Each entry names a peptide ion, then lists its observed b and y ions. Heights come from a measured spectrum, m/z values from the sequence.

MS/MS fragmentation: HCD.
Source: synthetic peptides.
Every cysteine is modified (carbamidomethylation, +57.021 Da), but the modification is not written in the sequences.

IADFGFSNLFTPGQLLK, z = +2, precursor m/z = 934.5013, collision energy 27
147.113 5 y1
185.128 6 b2
260.197 6 y2
300.155 27 b3
373.281 8 y3
447.224 4 b4
501.340 2 y4
504.245 9 b5
558.361 3 y5
651.314 12 b6
655.414 100 y6
756.461 50 y7
784.927 7 y14++
842.441 2 y15++
852.389 8 b8
903.530 57 y8
965.473 17 b9
1016.614 18 y9
1112.541 4 b10
1130.657 21 y10
1213.589 8 b11
1217.689 54 y11
1364.757 17 y12
1421.779 31 y13
1568.847 5 y14
1683.874 5 y15

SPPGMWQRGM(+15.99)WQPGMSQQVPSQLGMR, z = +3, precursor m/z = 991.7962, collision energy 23
175.119 5 y1
185.092 24 b2
339.166 4 b4
363.181 7 y3
394.708 4 y7++
470.207 4 b5
476.265 3 y4
656.286 3 b6
665.795 6 b11++
729.824 36 b12++
758.374 61 y14++
778.350 5 b13++
788.408 100 y7
806.861 5 b14++
872.381 10 b15++
887.477 23 y8
915.897 4 b16++
940.446 5 b8
979.927 3 b17++
1015.535 17 y9
1043.956 11 b18++
1093.490 12 b19++
1095.522 3 y19++
1143.594 8 y10
1159.551 3 y20++
1230.626 18 y11
1252.591 3 y21++
1330.582 6 b11
1361.666 5 y12
1395.148 13 y24++
1418.688 4 y13
1458.641 24 b12
1515.741 25 y14

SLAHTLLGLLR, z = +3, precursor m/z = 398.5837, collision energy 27
175.119 9 y1
201.123 9 b2
201.147 2 y3++
205.113 1 b4++
229.658 1 y4++
255.637 2 b5++
286.200 3 y5++
288.203 18 y2
312.179 2 b6++
368.721 1 b7++
397.232 1 b8++
401.287 10 y3
409.219 3 b4
458.309 100 y4
461.795 11 y8++
497.314 20 y9++
510.267 12 b5
553.856 4 y10++
571.393 28 y5
623.351 19 b6
684.477 10 y6
736.435 1 b7
785.524 22 y7
793.457 2 b8
906.541 1 b9
922.583 1 y8

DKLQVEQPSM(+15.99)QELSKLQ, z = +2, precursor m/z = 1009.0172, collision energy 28
147.076 11 y1
244.129 33 b2
260.160 10 y2
357.213 38 b3
388.255 35 y3
475.287 36 y4
485.272 41 b4
584.340 58 b5
588.372 8 y5
713.383 42 b6
715.335 17 b12++
717.414 6 y6
815.393 8 b14++
841.441 100 b7
887.456 8 y15++
935.983 98 b16++
951.504 43 y16++
992.508 11 y8
1079.540 8 y9
1172.562 12 b10
1176.593 81 y10
1304.651 16 y11
1429.663 9 b12
1433.694 17 y12

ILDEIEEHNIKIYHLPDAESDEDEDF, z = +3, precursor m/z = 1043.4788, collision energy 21
166.086 17 y1
227.175 18 b2
281.113 34 y2
342.202 6 b3
410.156 8 y3
471.245 11 b4
525.183 7 y4
584.329 6 b5
654.225 6 y5
667.851 2 b11++
713.372 2 b6
724.393 6 b12++
769.252 2 y6
805.925 5 b13++
842.414 2 b7
856.284 8 y7
874.454 24 b14++
930.996 100 b15++
961.918 3 y16++
979.473 7 b8
985.327 4 y8
1018.460 3 y17++
1037.036 19 b17++
1056.364 7 y9
1072.555 15 b18++
1075.482 8 y18++
1137.076 24 b19++
1144.011 5 y19++
1180.592 4 b20++
1206.600 7 b10
1208.532 7 y20++
1238.106 17 b21++
1268.444 35 y11
1273.054 8 y21++
1302.627 17 b22++
1329.596 8 y22++
1334.695 2 b11
1360.140 33 b23++
1381.528 7 y12
1394.117 6 y23++
1424.662 33 b24++
1451.630 26 y24++
1482.175 13 b25++
1508.172 3 y25++

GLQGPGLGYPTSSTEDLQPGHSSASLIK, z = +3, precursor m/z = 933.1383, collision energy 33
147.113 13 y1
171.113 19 b2
260.197 9 y2
299.171 11 b3
356.193 12 b4
373.281 4 y3
421.740 5 y8++
450.251 3 y9++
453.246 2 b5
460.313 7 y4
498.777 21 y10++
510.267 5 b6
531.350 2 y5
618.382 8 y6
623.351 8 b7
680.373 2 b8
705.414 16 y7
741.383 2 y14++
835.423 2 y16++
842.473 9 y8
843.436 8 b9
878.939 4 y17++
899.495 7 y9
929.463 3 y18++
977.989 33 y19++
996.547 100 y10
1059.521 6 y20++
1088.032 7 y21++
1124.606 6 y11
1221.611 6 y24++
1237.690 8 y12
1250.122 2 y25++
1316.648 10 b14
1352.717 6 y13
1582.807 3 y15
1669.839 3 y16
1756.871 1 y17
1954.972 4 y19

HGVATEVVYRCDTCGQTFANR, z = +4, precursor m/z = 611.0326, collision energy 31
175.119 41 y1
195.088 22 b2
254.137 5 y4++
294.156 19 b3
347.680 6 b7++
360.199 71 y3
365.193 17 b4
397.214 8 b8++
466.241 4 b5
507.267 89 y4
556.796 7 b10++
595.283 71 b6
608.315 100 y5
694.352 83 b7
744.849 49 b13++
793.395 45 y7
824.851 42 y13++
824.864 42 b14++
853.375 16 b15++
874.386 20 y14++
917.404 8 b16++

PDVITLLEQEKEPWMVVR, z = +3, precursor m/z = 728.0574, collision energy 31
175.119 15 y1
213.087 100 b2
274.187 6 y2
312.155 82 b3
373.256 7 y3
394.218 11 y6++
425.239 13 b4
504.296 7 y4
526.287 7 b5
587.308 2 y9++
639.371 10 b6
651.337 6 y10++
690.376 8 y5
715.858 16 y11++
772.401 35 y12++
787.428 89 y6
828.943 29 y13++
879.466 96 y14++
916.471 39 y7
936.008 65 y15++
985.543 37 y16++
1043.056 36 y17++
1044.566 26 y8
1173.609 19 y9
1301.667 18 y10
1430.710 16 y11
1543.794 8 y12